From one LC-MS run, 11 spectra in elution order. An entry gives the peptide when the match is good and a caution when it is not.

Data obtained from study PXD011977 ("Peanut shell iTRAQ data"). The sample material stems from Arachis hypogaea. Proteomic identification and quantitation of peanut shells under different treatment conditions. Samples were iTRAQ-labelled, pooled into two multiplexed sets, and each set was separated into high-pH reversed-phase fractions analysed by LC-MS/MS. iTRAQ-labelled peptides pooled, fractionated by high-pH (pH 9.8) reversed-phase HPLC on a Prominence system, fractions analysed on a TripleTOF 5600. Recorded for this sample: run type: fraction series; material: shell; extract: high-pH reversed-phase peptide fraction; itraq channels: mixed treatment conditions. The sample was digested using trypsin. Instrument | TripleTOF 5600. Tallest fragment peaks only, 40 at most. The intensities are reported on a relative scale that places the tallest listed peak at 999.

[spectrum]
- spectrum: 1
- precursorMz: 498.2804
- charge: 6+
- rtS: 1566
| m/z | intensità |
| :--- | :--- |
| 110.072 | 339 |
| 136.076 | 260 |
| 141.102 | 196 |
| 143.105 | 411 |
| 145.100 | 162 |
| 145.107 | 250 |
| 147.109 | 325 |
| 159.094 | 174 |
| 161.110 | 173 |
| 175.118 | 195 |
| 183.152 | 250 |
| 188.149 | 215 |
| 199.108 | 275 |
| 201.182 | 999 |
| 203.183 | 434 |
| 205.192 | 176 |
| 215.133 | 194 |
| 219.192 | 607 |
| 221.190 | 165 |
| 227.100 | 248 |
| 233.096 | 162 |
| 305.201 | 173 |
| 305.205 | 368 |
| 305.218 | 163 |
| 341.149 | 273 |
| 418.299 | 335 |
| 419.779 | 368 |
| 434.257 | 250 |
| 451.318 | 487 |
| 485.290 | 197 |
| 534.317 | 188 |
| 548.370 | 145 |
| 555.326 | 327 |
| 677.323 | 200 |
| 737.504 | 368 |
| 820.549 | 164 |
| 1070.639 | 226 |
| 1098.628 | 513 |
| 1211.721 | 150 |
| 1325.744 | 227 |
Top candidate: [iTRAQ8plex]-K[iTRAQ8plex]TMEINPENPIMEELRK[iTRAQ8plex]
Posterior probability: 90%
PTMs: an iTRAQ 8-plex tag on the N-terminus, an iTRAQ 8-plex tag on K1 and an iTRAQ 8-plex tag on K17; Molecular formula: C109[13C]21H222N33[15N]3O38S2; Theoretical neutral mass: 2983.6603 Da; Bond coverage: 7 of 16
Marked peaks:
  1098.628 b(4)
  451.318 y(1)
  419.779 b(2)^2+
  737.504 b(1)
  555.326 y(6)^2+
  1325.744 b(6)
  1070.639 a(4)
  820.549 b(2)-H2O
  1211.721 b(5)

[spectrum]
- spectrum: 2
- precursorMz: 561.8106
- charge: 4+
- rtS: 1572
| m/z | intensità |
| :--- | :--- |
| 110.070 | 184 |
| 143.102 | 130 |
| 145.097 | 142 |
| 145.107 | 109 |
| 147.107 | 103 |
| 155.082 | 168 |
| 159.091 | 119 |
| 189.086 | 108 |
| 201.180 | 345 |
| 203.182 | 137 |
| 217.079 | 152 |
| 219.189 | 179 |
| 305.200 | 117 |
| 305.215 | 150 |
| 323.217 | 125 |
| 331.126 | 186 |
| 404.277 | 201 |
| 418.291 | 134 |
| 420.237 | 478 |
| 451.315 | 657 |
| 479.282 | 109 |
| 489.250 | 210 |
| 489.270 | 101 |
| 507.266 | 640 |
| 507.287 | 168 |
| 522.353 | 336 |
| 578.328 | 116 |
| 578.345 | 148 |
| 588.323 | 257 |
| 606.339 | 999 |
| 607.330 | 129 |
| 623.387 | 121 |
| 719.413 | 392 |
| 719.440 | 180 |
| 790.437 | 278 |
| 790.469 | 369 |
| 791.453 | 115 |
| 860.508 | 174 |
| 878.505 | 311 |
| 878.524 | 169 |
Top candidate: [iTRAQ8plex]-DSVLAFSENVPGTTAK[iTRAQ8plex]
Posterior probability: 99%
PTMs: an iTRAQ 8-plex tag on the N-terminus and an iTRAQ 8-plex tag on K16; Molecular formula: C85[13C]14H162N24[15N]2O32; Theoretical neutral mass: 2243.2259 Da; Bond coverage: 8 of 15
Marked peaks:
  606.339 b(3)
  451.315 y(1)
  507.266 b(2)
  420.237 b(1)
  719.413 b(4)
  790.469 b(5)
  522.353 y(2)
  588.323 b(3)-H2O
  860.508 y(6)-H2O
  878.524 y(6)
  155.082 PG internal
  217.079 SE internal
  578.345 a(3)
  479.282 a(2)
  189.086 SE-CO internal
  489.270 b(2)-H2O

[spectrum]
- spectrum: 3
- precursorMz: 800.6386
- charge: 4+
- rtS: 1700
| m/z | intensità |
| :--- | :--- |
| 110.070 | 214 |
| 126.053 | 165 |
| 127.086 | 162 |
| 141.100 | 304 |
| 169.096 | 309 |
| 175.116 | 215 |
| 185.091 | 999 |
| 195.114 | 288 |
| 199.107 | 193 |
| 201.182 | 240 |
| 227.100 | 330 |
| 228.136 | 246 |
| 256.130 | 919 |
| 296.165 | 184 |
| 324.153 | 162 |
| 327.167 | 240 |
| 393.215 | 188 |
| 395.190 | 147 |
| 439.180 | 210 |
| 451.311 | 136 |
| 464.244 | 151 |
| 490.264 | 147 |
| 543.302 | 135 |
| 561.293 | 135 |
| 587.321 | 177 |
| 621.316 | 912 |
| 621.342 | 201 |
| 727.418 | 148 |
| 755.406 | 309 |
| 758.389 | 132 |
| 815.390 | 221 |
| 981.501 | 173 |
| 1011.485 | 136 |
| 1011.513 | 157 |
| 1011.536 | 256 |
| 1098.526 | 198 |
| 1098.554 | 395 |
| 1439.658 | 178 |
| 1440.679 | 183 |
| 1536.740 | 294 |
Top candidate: [Acetyl]-AAAAPPPPPTPAPEPAMGPPEDSPVGHPMFAR
Posterior probability: 90%
PTMs: acetylation on the N-terminus; Molecular formula: C144H215N37O42S2; Theoretical neutral mass: 3198.5267 Da; Bond coverage: 11 of 31
Marked peaks:
  185.091 b(2)
  256.130 b(3)
  621.316 y(5)
  1098.554 y(10)
  227.100 PE internal
  169.096 AP internal
  141.100 AP-CO internal
  1536.740 y(14)
  195.114 PP internal
  228.136 a(3)
  327.167 b(4)
  815.390 y(7)
  175.116 y(1)
  110.070 immonium H
  439.180 PPED internal
  199.107 PT internal
  393.215 PPPT internal
  1439.658 y(13)
  587.321 PPPPPT internal
  324.153 PEP internal
  1011.513 y(9)
  395.190 PAPE internal
  490.264 PPPPT internal
  758.389 y(6)

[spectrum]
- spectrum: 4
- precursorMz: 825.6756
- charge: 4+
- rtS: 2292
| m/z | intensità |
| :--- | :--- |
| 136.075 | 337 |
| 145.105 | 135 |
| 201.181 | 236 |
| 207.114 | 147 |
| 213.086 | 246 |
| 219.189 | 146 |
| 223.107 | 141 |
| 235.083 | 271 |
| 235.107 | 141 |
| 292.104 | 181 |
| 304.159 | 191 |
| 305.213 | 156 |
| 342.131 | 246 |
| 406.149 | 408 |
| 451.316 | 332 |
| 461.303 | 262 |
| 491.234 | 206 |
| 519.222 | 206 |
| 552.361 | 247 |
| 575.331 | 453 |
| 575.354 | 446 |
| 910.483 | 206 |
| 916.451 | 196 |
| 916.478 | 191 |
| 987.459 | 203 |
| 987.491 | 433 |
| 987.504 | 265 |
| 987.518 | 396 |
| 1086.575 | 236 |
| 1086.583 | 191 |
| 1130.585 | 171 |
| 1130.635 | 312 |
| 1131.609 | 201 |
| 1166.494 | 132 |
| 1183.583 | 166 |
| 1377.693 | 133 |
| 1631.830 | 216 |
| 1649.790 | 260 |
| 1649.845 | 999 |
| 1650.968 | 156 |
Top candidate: [iTRAQ8plex]-GVNPDEAVAYGAAVQGSILSGEGGDETK[iTRAQ8plex]
Posterior probability: 90%
PTMs: an iTRAQ 8-plex tag on the N-terminus and an iTRAQ 8-plex tag on K28; Molecular formula: C127[13C]14H227N37[15N]2O51; Theoretical neutral mass: 3298.6779 Da; Bond coverage: 10 of 27
Marked peaks:
  575.354 b(3)
  136.075 immonium Y
  451.316 y(1)
  987.504 b(7)
  461.303 b(2)
  552.361 y(2)
  342.131 PDE internal
  1086.575 b(8)
  910.483 y(6)
  916.478 b(6)
  1183.583 y(9)
  305.213 cleaved tag
  1377.693 b(11)

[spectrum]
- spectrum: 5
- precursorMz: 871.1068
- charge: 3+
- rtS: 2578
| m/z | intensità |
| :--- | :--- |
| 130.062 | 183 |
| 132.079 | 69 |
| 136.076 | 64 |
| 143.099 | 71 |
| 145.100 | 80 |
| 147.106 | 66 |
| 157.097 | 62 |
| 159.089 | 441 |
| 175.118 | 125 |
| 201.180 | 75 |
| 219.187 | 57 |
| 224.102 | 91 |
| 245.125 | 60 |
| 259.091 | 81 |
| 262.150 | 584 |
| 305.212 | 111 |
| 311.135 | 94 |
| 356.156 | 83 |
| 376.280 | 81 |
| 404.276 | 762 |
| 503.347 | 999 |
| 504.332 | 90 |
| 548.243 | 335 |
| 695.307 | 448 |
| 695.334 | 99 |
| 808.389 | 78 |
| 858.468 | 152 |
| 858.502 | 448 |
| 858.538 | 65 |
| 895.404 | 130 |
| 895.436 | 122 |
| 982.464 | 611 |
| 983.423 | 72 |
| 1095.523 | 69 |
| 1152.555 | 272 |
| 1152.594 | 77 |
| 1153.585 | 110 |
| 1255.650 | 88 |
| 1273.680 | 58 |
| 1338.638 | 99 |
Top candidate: [iTRAQ8plex]-VVPSGNPSGSSWGISSIFGGGDSR
Posterior probability: 99%
PTMs: an iTRAQ 8-plex tag on the N-terminus; Molecular formula: C106[13C]7H175N32[15N]O38; Theoretical neutral mass: 2610.2981 Da; Bond coverage: 13 of 23
Marked peaks:
  503.347 b(2)
  404.276 b(1)
  982.464 y(10)
  262.150 y(2)
  695.307 y(7)
  858.502 b(6)
  159.089 immonium W
  548.243 y(6)
  1152.555 y(12)
  175.118 y(1)
  895.436 y(9)
  305.212 cleaved tag
  1338.638 y(13)
  1255.650 b(11)-H2O
  356.156 PSGN internal
  376.280 a(1)
  808.389 y(8)
  1095.523 y(11)
  245.125 y(2)-NH3
  1273.680 b(11)

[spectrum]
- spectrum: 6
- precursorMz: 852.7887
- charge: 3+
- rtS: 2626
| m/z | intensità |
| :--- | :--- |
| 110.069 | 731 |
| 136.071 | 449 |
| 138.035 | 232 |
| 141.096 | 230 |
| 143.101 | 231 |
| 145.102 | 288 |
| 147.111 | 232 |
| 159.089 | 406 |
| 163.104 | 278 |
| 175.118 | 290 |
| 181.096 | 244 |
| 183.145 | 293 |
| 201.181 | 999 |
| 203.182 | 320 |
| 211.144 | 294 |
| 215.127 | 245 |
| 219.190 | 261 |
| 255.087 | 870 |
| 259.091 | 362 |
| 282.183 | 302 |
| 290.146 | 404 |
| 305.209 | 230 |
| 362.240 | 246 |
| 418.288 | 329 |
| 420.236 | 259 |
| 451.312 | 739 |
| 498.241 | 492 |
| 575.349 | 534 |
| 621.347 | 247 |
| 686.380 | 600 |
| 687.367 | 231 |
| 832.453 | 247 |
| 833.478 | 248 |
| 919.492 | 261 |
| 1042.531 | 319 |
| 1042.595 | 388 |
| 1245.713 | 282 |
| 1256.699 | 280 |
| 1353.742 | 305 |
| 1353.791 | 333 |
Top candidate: [iTRAQ8plex]-GVNWASFHPTLPLIVSGADDR
Posterior probability: 90%
PTMs: an iTRAQ 8-plex tag on the N-terminus; Molecular formula: C109[13C]7H178N31[15N]O33; Theoretical neutral mass: 2555.3439 Da; Bond coverage: 8 of 20
Marked peaks:
  110.069 immonium H
  575.349 b(3)
  159.089 immonium W
  290.146 y(2)
  1353.742 y(13)
  175.118 y(1)
  1256.699 y(12)
  919.492 b(6)
  832.453 b(5)
  362.240 b(1)

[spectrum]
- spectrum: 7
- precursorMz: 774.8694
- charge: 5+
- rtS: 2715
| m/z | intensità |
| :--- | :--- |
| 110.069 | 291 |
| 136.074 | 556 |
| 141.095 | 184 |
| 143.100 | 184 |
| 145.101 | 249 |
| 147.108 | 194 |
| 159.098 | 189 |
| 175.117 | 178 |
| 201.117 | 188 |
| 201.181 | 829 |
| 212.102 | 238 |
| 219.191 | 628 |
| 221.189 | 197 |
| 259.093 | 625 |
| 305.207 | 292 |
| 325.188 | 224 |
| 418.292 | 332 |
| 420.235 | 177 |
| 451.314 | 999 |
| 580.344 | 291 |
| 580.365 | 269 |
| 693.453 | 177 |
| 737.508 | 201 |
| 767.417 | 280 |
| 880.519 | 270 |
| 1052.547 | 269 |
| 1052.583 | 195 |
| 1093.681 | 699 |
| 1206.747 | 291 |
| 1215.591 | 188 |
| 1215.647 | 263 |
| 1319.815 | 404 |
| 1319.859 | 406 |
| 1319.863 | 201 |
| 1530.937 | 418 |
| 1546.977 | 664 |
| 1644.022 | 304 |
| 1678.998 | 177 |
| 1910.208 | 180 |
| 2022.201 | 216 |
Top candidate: [iTRAQ8plex]-K[iTRAQ8plex]LQDILPNIIHQLGPDNLENLK[iTRAQ8plex]K[iTRAQ8plex]
Posterior probability: 90%
PTMs: an iTRAQ 8-plex tag on the N-terminus, an iTRAQ 8-plex tag on K1, an iTRAQ 8-plex tag on K22 and an iTRAQ 8-plex tag on K23; Molecular formula: C147[13C]28H297N45[15N]4O47; Theoretical neutral mass: 3869.3177 Da; Bond coverage: 9 of 22
Marked peaks:
  451.314 y(1)
  1093.681 b(4)
  1530.937 b(8)
  1319.859 b(6)
  1644.022 b(9)
  110.069 immonium H
  1206.747 b(5)
  2022.201 b(12)
  737.508 b(1)
  1678.998 y(9)

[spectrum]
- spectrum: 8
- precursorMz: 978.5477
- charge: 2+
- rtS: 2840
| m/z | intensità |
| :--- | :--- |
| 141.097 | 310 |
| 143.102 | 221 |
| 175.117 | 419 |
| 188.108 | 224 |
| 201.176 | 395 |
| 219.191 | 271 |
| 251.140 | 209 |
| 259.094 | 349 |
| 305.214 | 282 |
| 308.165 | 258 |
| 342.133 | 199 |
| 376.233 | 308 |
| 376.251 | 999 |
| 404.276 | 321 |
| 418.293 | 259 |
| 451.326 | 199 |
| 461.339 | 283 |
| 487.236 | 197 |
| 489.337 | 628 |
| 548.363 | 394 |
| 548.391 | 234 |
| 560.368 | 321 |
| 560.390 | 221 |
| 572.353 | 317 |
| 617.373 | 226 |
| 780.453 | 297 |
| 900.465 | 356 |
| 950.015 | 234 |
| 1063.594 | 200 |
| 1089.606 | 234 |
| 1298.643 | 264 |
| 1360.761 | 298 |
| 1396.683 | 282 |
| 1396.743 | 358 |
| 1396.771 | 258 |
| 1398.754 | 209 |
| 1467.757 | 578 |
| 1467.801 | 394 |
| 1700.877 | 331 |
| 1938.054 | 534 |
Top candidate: [iTRAQ8plex]-ALAGYLFNTENALVR
Posterior probability: 90%
PTMs: an iTRAQ 8-plex tag on the N-terminus; Molecular formula: C82[13C]7H142N23[15N]O25; Theoretical neutral mass: 1955.0783 Da; Bond coverage: 6 of 14
Marked peaks:
  376.251 b(1)
  489.337 b(2)
  1467.757 y(13)
  175.117 y(1)
  1396.743 y(12)
  560.368 b(3)
  572.353 y(5)
  780.453 b(5)
  461.339 a(2)
  305.214 cleaved tag

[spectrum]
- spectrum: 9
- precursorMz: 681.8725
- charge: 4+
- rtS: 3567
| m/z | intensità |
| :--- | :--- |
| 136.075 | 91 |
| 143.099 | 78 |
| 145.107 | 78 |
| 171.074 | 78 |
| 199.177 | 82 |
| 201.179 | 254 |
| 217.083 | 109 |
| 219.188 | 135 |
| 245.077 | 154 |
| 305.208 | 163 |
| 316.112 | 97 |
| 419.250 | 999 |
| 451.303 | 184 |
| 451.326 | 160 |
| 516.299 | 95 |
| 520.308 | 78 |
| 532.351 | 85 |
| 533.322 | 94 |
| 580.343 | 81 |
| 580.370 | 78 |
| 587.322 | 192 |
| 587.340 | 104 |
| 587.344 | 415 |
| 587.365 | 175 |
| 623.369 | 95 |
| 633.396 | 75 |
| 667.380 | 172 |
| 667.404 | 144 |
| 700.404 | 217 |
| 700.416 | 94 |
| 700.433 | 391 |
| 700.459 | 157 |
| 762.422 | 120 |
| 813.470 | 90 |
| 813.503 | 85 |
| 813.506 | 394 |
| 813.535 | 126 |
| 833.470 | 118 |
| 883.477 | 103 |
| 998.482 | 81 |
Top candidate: [iTRAQ8plex]-NPAILLLDEATSALDSESEK[iTRAQ8plex]
Posterior probability: 99%
PTMs: an iTRAQ 8-plex tag on the N-terminus and an iTRAQ 8-plex tag on K20; Molecular formula: C104[13C]14H198N28[15N]2O42; Theoretical neutral mass: 2723.4690 Da; Bond coverage: 10 of 19
Marked peaks:
  419.250 b(1)
  587.344 b(3)
  813.506 b(5)
  700.433 b(4)
  451.326 y(1)
  245.077 DE internal
  667.404 y(3)
  217.083 SE internal
  883.477 y(5)
  316.112 DEA internal
  516.299 b(2)
  998.482 y(6)
  580.370 y(2)

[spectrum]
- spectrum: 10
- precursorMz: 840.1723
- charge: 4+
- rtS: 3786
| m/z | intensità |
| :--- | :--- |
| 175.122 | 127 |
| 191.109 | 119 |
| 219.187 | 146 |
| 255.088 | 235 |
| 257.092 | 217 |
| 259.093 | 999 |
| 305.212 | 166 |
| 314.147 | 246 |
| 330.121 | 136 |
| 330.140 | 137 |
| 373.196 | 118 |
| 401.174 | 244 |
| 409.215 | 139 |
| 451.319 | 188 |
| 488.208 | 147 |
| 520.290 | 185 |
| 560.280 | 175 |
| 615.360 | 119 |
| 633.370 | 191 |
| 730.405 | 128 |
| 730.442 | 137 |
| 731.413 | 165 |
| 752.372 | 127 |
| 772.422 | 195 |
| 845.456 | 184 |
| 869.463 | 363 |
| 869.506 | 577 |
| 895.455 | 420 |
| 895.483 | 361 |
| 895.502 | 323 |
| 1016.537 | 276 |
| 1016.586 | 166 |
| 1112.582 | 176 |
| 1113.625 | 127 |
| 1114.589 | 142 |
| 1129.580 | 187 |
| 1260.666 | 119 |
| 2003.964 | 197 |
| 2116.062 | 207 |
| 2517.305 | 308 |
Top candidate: [iTRAQ8plex]-TNIFDPFSLDVWDPFQDFPSAALSAPR
Posterior probability: 60%
Alternatives: another sequence or form [40%]
Marked peaks:
  869.463 y(9)
  895.483 b(5)
  1016.537 y(10)
  772.422 y(8)
  633.370 b(3)
  520.290 b(2)
  305.212 cleaved tag
  752.372 y(14)^2+
  175.122 y(1)
  615.360 b(3)-H2O

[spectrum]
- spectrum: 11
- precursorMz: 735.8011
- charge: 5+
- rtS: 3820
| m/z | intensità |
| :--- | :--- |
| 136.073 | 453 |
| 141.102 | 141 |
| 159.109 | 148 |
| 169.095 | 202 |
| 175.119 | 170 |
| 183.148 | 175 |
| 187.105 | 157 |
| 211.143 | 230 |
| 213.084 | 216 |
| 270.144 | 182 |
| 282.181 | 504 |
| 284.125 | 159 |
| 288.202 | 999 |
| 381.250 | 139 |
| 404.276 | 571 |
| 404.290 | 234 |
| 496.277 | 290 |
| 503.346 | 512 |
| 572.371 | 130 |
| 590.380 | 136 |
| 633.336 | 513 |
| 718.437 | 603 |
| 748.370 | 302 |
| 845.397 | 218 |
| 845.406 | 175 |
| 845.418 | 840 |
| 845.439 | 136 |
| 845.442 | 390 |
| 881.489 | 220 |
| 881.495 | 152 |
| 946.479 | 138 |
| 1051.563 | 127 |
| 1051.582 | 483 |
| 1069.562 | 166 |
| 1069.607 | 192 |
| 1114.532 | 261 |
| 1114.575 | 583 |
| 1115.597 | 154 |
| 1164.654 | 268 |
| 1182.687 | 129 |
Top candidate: [iTRAQ8plex]-VVSQYSTLLAPLAVDSVLSVVDPATPDMVDLR
Posterior probability: 90%
PTMs: an iTRAQ 8-plex tag on the N-terminus; Molecular formula: C157[13C]7H272N39[15N]O52S; Theoretical neutral mass: 3673.9795 Da; Bond coverage: 14 of 31
Marked peaks:
  288.202 y(2)
  845.418 y(7)
  718.437 b(4)
  1114.575 y(10)
  404.276 b(1)
  633.336 y(5)
  503.346 b(2)
  282.181 LAP internal
  1051.582 b(7)-H2O
  136.073 immonium Y
  748.370 y(6)
  496.277 PLAVD internal
  1164.654 b(8)-H2O
  211.143 PL internal
  213.084 DP internal
  169.095 AP internal
  270.144 PAT internal
  183.148 PL-CO internal
  175.119 y(1)
  1069.562 b(7)
  284.125 DPA internal
  881.495 b(5)
  141.102 AP-CO internal
  381.250 PLAV internal
  946.479 y(8)
  590.380 b(3)
  572.371 b(3)-H2O
  1182.687 b(8)